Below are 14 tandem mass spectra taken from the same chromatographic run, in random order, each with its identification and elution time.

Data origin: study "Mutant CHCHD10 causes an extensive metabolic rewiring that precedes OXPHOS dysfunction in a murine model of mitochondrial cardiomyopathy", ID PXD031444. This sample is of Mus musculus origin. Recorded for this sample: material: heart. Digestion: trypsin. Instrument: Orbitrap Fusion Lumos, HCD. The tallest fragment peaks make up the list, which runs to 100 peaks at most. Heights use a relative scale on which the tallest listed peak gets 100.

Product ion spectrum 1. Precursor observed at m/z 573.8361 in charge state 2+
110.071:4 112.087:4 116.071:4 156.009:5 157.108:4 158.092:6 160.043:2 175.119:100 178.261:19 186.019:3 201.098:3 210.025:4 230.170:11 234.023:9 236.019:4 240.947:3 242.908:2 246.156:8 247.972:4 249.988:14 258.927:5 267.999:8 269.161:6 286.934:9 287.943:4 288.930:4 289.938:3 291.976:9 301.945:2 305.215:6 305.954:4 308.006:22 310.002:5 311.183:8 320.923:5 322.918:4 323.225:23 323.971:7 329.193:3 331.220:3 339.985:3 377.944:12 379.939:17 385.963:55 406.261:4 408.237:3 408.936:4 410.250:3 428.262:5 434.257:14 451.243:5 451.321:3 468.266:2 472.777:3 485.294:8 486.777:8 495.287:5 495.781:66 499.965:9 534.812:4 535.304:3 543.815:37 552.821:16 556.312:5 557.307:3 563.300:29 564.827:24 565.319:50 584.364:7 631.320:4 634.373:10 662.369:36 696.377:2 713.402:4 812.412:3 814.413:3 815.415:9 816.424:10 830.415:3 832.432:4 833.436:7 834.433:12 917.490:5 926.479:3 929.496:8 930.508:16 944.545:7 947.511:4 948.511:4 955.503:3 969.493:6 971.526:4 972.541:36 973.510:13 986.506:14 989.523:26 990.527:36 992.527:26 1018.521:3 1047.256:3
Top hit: [TMTpro]-EEVPGRR
Match confidence: 90%
Assigned peaks: 112.087 imm R-NH3, 157.108 y1-H2O, 158.092 y1-NH3, 175.119 y1, 305.215 tag ion, 311.183 int PGR, 331.220 y2, 406.261 a1, 410.250 int VPGR, 434.257 b1, 468.266 y4-NH3, 485.294 y4, 486.777 b6^2, 535.304 a2, 563.300 b2, 564.827 precursor-H2O^2, 565.319 precursor-NH3^2, 584.364 y5, 634.373 a3, 662.369 b3, 696.377 y6-NH3, 713.402 y6, 944.545 a6, 972.541 b6
Recorded at 11.1 min

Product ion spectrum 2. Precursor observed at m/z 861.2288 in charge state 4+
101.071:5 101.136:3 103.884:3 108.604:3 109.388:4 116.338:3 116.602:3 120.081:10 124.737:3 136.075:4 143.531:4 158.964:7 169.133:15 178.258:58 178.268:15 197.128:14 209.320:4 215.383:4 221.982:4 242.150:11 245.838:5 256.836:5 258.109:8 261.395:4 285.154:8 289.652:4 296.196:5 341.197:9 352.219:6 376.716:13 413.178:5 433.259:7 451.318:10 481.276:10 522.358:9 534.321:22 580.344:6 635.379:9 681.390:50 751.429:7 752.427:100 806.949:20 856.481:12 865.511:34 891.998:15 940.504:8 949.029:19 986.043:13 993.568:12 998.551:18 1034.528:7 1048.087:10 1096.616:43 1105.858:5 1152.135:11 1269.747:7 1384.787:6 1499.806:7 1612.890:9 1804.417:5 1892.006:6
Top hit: [TMTpro]-ASAFALQEQPVVNAVIDDATK[TMTpro]EVVYR
Match confidence: 99%
Assigned peaks: 101.071 imm Q, 120.081 imm F, 136.075 imm Y, 169.133 int PV-CO, 197.128 int PV, 242.150 int LQ, 258.109 int QE, 285.154 int VNA, 296.196 int PVV, 481.276 int PVVNA, 534.321 b3, 580.344 int PVVNAV, 635.379 y8^2, 681.390 b4, 752.427 b5, 806.949 y11^2, 856.481 y12^2, 865.511 b6, 891.998 y13^2, 940.504 y14-NH3^2, 949.029 y14^2, 993.568 b7, 998.551 y15^2, 1048.087 y16^2, 1096.616 y17^2, 1152.135 y18-NH3^2, 1269.747 y8, 1384.787 y9, 1499.806 y10, 1612.890 y11
Recorded at 109.9 min

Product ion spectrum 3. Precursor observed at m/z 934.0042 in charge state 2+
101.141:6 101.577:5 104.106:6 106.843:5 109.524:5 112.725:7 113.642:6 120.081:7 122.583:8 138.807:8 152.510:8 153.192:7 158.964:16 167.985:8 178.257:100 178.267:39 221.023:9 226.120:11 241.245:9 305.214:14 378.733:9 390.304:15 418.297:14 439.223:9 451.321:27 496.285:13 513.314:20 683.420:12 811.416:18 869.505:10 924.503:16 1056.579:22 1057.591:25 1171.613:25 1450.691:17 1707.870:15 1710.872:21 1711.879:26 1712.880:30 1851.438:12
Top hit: [TMTpro]-LYDDIMEAVPQLR
Match confidence: 99%
Assigned peaks: 305.214 tag ion, 390.304 a1, 418.297 b1, 496.285 y4-NH3, 513.314 y4, 683.420 y6, 811.416 b4, 924.503 b5, 1056.579 y9, 1057.591 y9 isotope, 1171.613 y10
Recorded at 102.4 min

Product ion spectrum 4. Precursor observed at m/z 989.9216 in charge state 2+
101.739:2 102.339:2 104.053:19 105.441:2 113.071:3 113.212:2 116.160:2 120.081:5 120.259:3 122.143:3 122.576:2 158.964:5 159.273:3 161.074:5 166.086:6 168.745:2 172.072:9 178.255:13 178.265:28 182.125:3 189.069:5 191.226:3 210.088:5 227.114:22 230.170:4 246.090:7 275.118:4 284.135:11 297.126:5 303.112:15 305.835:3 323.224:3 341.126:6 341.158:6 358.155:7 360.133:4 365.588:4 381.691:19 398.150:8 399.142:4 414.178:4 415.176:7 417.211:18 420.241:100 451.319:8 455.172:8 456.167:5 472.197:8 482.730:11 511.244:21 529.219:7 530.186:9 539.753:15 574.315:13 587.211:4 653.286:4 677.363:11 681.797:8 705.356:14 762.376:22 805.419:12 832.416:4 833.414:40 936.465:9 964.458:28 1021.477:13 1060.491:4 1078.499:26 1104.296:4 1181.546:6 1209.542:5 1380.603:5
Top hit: [TMTpro]-DPGMGAMGGMGGGMGGGMF
Match confidence: 99%
Assigned peaks: 104.053 imm M, 120.081 imm F, 161.074 int GM-CO, 166.086 y1, 172.072 int GGG, 189.069 int GM, 246.090 int GMG, 297.126 y2, 303.112 int GGMG, 414.178 int PGMGA, 420.241 b1, 574.315 b3, 677.363 a4, 705.356 b4, 762.376 b5, 805.419 a6, 833.414 b6, 936.465 a7, 964.458 b7, 1021.477 b8, 1060.491 b9-H2O, 1078.499 b9, 1181.546 a10, 1209.542 b10, 1380.603 b13
Recorded at 88.5 min

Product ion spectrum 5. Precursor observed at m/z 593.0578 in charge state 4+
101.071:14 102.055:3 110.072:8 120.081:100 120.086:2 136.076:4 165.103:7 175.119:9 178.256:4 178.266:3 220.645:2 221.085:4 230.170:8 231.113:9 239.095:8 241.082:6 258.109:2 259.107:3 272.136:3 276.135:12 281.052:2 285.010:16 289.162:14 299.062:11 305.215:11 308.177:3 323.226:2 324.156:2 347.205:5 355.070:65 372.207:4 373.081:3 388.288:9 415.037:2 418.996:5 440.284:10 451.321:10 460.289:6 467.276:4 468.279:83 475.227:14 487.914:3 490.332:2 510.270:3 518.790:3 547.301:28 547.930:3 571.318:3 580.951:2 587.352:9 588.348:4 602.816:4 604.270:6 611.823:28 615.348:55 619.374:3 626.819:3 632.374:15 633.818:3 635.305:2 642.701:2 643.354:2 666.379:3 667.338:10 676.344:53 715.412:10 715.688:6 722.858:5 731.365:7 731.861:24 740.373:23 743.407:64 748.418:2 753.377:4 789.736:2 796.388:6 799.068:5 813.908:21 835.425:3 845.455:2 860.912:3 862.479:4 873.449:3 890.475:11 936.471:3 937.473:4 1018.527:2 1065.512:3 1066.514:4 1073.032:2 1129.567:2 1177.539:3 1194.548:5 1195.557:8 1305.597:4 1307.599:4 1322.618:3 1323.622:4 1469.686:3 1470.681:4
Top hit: [TMTpro]-YFQFQEEGK[TMTpro]EGENR
Match confidence: 99%
Assigned peaks: 101.071 imm Q, 102.055 imm E, 120.081 imm F, 136.076 imm Y, 175.119 y1, 258.109 int QE, 272.136 y2-NH3, 276.135 int FQ, 289.162 y2, 305.215 tag ion, 440.284 a1, 468.279 b1, 475.227 y4, 490.332 int GK[TMTpro], 518.790 y6^2, 547.301 y7^2, 587.352 a2, 602.816 y8-H2O^2, 604.270 y5, 611.823 y8^2, 615.348 b2, 619.374 int EGK[TMTpro], 667.338 y9-H2O^2, 676.344 y9^2, 715.412 a3, 731.365 y10-H2O^2, 731.861 y10-NH3^2, 740.373 y10^2, 743.407 b3, 748.418 int EEGK[TMTpro], 813.908 y11^2, 862.479 a4, 873.449 b4-NH3, 890.475 b4, 1018.527 b5, 1129.567 b6-H2O
Recorded at 50.9 min

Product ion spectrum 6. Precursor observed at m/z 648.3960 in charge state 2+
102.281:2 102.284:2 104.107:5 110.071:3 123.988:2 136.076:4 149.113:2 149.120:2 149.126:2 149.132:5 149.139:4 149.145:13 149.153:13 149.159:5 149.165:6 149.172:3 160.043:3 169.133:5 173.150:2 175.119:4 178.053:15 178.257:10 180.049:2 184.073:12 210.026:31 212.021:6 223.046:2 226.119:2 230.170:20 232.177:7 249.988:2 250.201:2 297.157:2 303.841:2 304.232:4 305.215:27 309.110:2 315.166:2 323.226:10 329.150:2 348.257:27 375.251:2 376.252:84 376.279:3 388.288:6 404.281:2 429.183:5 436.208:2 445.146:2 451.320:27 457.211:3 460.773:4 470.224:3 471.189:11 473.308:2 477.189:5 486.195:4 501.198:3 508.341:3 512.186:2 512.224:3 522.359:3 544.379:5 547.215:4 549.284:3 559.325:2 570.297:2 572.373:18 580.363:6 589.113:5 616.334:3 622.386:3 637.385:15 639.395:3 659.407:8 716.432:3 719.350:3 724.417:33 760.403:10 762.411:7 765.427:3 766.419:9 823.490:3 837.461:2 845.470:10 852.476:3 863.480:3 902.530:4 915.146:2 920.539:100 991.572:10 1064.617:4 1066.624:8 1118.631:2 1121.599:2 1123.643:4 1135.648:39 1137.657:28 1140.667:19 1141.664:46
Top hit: [TMTpro]-APVSGEK[TMTpro]
Match confidence: 99%
Assigned peaks: 305.215 tag ion, 348.257 a1, 376.252 b1, 451.320 y1, 460.773 y6^2, 470.224 int PVSGE, 473.308 b2, 544.379 a3, 572.373 b3, 580.363 y2, 637.385 y3, 639.395 precursor-H2O^2, 659.407 b4, 716.432 b5, 724.417 y4, 823.490 y5, 845.470 b6, 902.530 y6-H2O, 920.539 y6
Recorded at 23.6 min

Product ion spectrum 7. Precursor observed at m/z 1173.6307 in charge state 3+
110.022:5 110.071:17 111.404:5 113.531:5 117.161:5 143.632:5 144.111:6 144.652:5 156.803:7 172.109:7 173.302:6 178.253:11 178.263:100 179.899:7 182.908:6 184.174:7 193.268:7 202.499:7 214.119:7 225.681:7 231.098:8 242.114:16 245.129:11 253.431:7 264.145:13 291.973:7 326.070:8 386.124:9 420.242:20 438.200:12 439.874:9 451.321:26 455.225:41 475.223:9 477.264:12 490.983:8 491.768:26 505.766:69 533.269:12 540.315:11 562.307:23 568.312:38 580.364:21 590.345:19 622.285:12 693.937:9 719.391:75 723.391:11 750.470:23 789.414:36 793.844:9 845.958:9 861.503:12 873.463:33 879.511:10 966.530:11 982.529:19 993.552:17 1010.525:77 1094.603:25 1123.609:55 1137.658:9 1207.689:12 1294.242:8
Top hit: [TMTpro]-DGIEPGHIPGSVNIPFTEFLTNEGLEK[TMTpro]
Match confidence: 99%
Assigned peaks: 110.071 imm H, 214.119 int VN, 231.098 int TE, 242.114 int PGS, 245.129 int PF, 420.242 b1, 451.321 y1, 455.225 int PGSVN, 475.223 int PFTE, 477.264 b2, 505.766 b7^2, 562.307 b8^2, 568.312 int PGSVNI, 580.364 y2, 590.345 b3, 622.285 int PFTEF, 719.391 b4, 723.391 b12-H2O^2, 750.470 y4, 789.414 b13^2, 845.958 b14^2, 861.503 y5-H2O, 873.463 b6, 879.511 y5, 982.529 a7, 993.552 y6, 1010.525 b7, 1094.603 y7, 1123.609 b8, 1207.689 y8
Recorded at 105.3 min

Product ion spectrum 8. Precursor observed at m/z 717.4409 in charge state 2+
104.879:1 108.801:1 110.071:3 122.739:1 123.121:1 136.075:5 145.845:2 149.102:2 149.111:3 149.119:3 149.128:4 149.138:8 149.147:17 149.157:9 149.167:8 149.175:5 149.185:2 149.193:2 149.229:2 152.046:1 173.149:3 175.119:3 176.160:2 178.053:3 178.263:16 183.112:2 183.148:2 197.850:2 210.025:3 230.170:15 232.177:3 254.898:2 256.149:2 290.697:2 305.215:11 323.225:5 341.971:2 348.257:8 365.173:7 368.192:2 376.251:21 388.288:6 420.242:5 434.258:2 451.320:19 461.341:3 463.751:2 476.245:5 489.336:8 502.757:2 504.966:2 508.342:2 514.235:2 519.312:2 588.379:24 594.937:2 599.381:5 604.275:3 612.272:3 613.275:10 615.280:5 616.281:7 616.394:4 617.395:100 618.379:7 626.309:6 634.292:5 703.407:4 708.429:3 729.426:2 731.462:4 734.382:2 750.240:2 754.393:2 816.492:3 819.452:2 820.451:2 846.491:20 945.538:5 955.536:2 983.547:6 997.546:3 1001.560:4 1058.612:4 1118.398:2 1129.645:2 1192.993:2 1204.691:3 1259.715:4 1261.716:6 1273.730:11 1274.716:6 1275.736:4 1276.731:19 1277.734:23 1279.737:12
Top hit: [TMTpro]-ALELDHK[TMTpro]
Match confidence: 90%
Assigned peaks: 110.071 imm H, 305.215 tag ion, 348.257 a1, 376.251 b1, 451.320 y1, 461.341 a2, 489.336 b2, 588.379 y2, 618.379 b3, 703.407 y3, 708.429 precursor-H2O^2, 731.462 b4, 816.492 y4, 846.491 b5, 945.538 y5, 983.547 b6, 1058.612 y6
Recorded at 38.3 min

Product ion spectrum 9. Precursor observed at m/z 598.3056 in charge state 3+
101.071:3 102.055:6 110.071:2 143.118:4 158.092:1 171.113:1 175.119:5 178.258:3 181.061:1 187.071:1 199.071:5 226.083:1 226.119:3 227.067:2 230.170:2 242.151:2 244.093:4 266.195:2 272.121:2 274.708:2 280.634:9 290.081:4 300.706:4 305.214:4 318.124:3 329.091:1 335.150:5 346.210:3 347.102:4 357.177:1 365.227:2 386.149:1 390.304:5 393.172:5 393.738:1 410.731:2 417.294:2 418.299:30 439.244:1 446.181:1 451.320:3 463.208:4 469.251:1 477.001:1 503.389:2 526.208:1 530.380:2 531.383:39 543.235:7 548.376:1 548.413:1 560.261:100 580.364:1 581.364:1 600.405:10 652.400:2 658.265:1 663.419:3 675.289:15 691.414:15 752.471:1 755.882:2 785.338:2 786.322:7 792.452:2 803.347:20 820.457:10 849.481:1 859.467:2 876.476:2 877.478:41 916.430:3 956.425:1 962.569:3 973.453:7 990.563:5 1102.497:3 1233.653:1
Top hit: [TMTpro]-LLC[Carbamidomethyl]EGLQDPQC[Carbamidomethyl]R
Match confidence: 99%
Assigned peaks: 101.071 imm Q, 102.055 imm E, 143.118 int GL-CO, 158.092 y1-NH3, 171.113 int GL, 175.119 y1, 187.071 int EG, 226.119 int PQ, 242.151 int LQ, 244.093 int QD, 272.121 y4-NH3^2, 280.634 y4^2, 290.081 int C[Carbamidomethyl]E, 305.214 tag ion, 318.124 y2-NH3, 329.091 int C[Carbamidomethyl]EG-H2O, 335.150 y2, 347.102 int C[Carbamidomethyl]EG, 357.177 int LQD, 386.149 int PQC[Carbamidomethyl], 390.304 a1, 393.172 y6-H2O^2, 418.299 b1, 446.181 y3-NH3, 463.208 y3, 503.389 a2, 531.383 b2, 543.235 y4-NH3, 560.261 y4, 658.265 y5-NH3, 663.419 a3, 675.289 y5, 691.414 b3, 785.338 y6-H2O, 786.322 y6-NH3, 803.347 y6, 820.457 b4, 849.481 a5, 859.467 b5-H2O, 877.478 b5, 916.430 y7, 956.425 y8-NH3, 962.569 a6, 973.453 y8, 990.563 b6, 1102.497 y9, 1233.653 b8
Recorded at 54.6 min

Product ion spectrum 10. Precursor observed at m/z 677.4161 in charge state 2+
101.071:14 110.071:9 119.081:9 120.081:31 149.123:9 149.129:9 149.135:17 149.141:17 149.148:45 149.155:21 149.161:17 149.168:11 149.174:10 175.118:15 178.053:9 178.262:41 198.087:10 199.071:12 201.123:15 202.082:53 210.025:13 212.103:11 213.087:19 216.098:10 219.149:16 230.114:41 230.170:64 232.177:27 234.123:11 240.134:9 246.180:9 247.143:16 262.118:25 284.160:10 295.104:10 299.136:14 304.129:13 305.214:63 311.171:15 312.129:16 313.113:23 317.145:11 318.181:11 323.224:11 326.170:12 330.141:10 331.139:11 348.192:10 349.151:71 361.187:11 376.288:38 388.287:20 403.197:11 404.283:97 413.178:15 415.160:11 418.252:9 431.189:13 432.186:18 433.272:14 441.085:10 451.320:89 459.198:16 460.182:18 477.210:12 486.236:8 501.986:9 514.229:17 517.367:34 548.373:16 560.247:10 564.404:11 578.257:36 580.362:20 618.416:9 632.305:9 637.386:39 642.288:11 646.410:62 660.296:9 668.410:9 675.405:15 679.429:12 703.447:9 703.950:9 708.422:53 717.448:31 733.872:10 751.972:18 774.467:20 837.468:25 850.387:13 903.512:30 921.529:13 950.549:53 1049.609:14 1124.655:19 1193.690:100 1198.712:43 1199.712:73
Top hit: [TMTpro]-VLEAGEK[TMTpro]
Match confidence: 99%
Assigned peaks: 305.214 tag ion, 376.288 a1, 404.283 b1, 451.320 y1, 517.367 b2, 580.362 y2, 618.416 a3, 637.386 y3, 646.410 b3, 668.410 precursor-H2O^2, 708.422 y4, 717.448 b4, 774.467 b5, 837.468 y5, 903.512 b6, 950.549 y6
Recorded at 40.5 min

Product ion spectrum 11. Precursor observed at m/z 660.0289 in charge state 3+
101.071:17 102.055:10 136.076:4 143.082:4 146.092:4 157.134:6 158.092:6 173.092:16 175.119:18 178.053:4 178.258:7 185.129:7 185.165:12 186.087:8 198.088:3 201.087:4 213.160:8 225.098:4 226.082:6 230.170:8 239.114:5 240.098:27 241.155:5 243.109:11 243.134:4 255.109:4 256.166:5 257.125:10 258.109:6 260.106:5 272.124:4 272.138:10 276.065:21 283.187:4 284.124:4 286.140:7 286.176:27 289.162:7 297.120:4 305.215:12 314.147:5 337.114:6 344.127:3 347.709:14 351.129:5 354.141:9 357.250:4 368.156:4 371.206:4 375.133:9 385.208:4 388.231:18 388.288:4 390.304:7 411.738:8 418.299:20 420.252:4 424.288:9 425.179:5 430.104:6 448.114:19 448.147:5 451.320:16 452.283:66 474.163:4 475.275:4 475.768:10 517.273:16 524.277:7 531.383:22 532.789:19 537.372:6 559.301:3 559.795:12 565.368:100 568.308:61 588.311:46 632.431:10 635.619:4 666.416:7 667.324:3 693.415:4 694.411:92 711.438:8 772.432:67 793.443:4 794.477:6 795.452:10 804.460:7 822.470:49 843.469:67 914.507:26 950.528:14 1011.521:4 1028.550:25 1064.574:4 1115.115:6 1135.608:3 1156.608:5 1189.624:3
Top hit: [TMTpro]-FLEQQNAALAAEVNR
Match confidence: 99%
Assigned peaks: 101.071 imm Q, 102.055 imm E, 143.082 int AA, 157.134 int AL-CO, 158.092 y1-NH3, 173.092 int AE-CO, 175.119 y1, 185.129 int AL, 186.087 int NA, 201.087 int AE, 240.098 int EQ-H2O, 243.109 int QN, 243.134 int LE, 256.166 int AAL, 257.125 int QQ, 258.109 int EQ, 272.124 int AAE, 272.138 y2-NH3, 289.162 y2, 305.215 tag ion, 314.147 int QNA, 371.206 y3-NH3, 385.208 int LAAE, 388.231 y3, 424.288 a1, 452.283 b1, 517.273 y4, 537.372 a2, 565.368 b2, 588.311 y5, 666.416 a3, 694.411 b3, 772.432 y7, 794.477 a4, 804.460 b4-H2O, 822.470 b4, 843.469 y8, 914.507 y9, 950.528 b5, 1011.521 y10-NH3, 1028.550 y10, 1064.574 b6, 1135.608 b7, 1156.608 y11, 1189.624 b8-NH3
Recorded at 64.1 min

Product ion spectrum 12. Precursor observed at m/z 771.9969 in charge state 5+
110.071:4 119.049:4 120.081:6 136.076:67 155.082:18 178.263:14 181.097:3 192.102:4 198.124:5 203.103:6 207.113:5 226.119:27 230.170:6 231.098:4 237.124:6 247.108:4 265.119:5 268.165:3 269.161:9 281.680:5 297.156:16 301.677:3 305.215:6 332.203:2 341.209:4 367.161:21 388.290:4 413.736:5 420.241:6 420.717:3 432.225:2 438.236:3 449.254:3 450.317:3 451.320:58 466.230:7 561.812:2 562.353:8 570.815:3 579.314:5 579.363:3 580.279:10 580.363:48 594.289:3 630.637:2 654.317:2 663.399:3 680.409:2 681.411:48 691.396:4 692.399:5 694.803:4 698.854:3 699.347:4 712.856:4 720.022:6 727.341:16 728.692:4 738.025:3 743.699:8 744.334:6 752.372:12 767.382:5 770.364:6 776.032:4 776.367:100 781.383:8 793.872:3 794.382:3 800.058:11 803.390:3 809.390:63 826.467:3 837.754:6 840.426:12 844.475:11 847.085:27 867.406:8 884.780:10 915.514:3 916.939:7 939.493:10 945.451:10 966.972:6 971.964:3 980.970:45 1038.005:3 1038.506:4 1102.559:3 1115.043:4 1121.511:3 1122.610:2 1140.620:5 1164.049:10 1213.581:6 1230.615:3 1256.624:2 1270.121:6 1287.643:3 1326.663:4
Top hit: [TMTpro]-DC[Carbamidomethyl]FIVYQGHHGDVGAPM[Oxidation]ADVILPGAAYTEK[TMTpro]
Match confidence: 99%
Assigned peaks: 110.071 imm H, 120.081 imm F, 136.076 imm Y, 155.082 int PG, 203.103 int TE-CO, 226.119 int GAP, 231.098 int TE, 237.124 int YT-CO, 247.108 int YT-H2O, 265.119 int YT, 268.165 int LPG, 281.680 y2-H2O^2, 297.156 int PGAA, 305.215 tag ion, 332.203 y3-H2O^2, 341.209 y3^2, 413.736 y4-H2O^2, 420.241 b1, 449.254 y5-H2O^2, 451.320 y1, 561.812 y8-H2O^2, 562.353 y2-H2O, 570.815 y8^2, 580.363 y2, 630.637 b14^3, 654.317 b15^3, 663.399 y3-H2O, 681.411 y3, 699.347 a3, 712.856 b9^2, 727.341 b3, 781.383 b10^2, 826.467 y13^2, 840.426 b4, 844.475 y4, 867.406 b12^2, 915.514 y5, 916.939 b13^2, 939.493 b5, 945.451 b14^2, 971.964 b15-H2O^2, 980.970 b15^2, 1102.559 b6, 1122.610 y8-H2O, 1140.620 y8, 1213.581 b7-NH3, 1230.615 b7, 1287.643 b8
Recorded at 65.0 min

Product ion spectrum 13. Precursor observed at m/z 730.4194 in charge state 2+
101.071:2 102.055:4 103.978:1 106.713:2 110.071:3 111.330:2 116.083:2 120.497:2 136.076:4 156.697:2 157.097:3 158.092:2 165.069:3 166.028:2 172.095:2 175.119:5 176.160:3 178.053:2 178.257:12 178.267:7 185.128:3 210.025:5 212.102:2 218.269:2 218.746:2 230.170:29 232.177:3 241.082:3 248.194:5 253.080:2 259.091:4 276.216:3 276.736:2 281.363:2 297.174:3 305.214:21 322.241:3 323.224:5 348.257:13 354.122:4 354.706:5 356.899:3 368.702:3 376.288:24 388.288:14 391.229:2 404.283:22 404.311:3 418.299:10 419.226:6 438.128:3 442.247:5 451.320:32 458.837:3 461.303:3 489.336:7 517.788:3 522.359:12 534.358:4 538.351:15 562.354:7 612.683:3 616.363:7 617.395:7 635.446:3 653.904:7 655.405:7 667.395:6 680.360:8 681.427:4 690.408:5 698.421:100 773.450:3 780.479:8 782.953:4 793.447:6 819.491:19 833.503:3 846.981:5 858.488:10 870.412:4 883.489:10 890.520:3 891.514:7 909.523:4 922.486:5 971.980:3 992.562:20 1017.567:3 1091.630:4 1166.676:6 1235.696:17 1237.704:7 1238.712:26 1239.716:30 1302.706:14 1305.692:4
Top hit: [TMTpro]-VM[Oxidation]ELESK[TMTpro]
Match confidence: 99%
Assigned peaks: 102.055 imm E, 305.214 tag ion, 376.288 a1, 404.283 b1, 451.320 y1, 538.351 y2, 616.363 b3-CH4SO, 667.395 y3, 680.360 b3, 698.421 precursor-CH4SO^2, 780.479 y4, 793.447 b4, 858.488 b5-CH4SO, 891.514 y5-H2O, 909.523 y5, 922.486 b5, 992.562 y6-CH4SO
Recorded at 41.8 min

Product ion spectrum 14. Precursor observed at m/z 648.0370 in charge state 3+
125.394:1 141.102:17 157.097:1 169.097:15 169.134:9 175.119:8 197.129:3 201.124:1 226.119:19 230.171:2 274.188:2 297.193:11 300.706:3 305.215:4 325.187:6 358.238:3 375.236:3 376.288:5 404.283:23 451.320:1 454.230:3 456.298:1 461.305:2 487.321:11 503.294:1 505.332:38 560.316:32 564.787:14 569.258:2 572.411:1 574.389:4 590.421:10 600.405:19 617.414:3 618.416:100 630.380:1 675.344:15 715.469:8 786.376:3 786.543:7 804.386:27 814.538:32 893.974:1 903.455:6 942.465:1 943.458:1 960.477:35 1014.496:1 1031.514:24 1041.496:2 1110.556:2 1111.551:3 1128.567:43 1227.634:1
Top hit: [TMTpro]-VTIPVPAGVEDGQTVR
Match confidence: 99%
Assigned peaks: 141.102 int PA-CO, 157.097 int GV, 169.097 int PA, 169.134 int PV-CO, 175.119 y1, 197.129 int PV, 201.124 int TV, 226.119 int PAG, 274.188 y2, 305.215 tag ion, 325.187 int VPAG, 375.236 y3, 376.288 a1, 404.283 b1, 454.230 int PAGVE, 487.321 b2-H2O, 503.294 y4, 505.332 b2, 560.316 y5, 564.787 y11^2, 569.258 int PAGVED, 590.421 a3, 600.405 b3-H2O, 618.416 b3, 675.344 y6, 715.469 b4, 786.376 y7-H2O, 786.543 a5, 804.386 y7, 814.538 b5, 903.455 y8, 942.465 y9-H2O, 943.458 y9-NH3, 960.477 y9, 1014.496 y10-NH3, 1031.514 y10, 1110.556 y11-H2O, 1111.551 y11-H2O isotope, 1128.567 y11, 1227.634 y12
Recorded at 64.6 min